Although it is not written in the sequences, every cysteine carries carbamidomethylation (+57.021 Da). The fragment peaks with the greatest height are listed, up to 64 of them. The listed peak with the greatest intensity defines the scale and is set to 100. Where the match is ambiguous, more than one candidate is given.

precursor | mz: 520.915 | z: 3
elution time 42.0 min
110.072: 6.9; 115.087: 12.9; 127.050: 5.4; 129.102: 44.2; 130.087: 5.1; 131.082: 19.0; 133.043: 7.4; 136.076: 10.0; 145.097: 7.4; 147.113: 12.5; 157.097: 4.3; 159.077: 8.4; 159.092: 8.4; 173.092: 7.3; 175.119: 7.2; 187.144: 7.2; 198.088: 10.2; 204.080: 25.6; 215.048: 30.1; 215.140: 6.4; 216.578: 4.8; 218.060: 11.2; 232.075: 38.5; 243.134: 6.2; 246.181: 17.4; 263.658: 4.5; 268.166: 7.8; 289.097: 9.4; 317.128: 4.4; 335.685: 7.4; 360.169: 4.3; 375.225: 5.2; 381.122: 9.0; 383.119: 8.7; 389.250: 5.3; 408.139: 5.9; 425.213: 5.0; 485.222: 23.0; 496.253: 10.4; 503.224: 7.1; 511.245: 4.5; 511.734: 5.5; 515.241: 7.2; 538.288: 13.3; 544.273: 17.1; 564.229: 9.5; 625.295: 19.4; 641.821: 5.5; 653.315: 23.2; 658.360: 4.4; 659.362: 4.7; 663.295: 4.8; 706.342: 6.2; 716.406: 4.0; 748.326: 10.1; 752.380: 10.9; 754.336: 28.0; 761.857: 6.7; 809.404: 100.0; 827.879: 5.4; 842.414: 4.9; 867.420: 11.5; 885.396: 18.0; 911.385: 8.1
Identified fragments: 175.119 y1+ +R, 389.250 y3+ +TI, 263.658 y4++ +H, 335.685 y6++ +GS, 842.414 y8+ +GN(deam), 360.169 b6++, 515.241 p-NH3+++, 110.072 H immonium, 159.092 W immonium
Top hit: KGMWSEGN(deam)GSHTIR (prob. 50%)

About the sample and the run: Source organism: Mus musculus. Experimental condition: genotype: wild type; health: healthy. Enzymatic digestion was performed using trypsin. The spectra come from Q Exactive HF-X, and fragmentation was by HCD.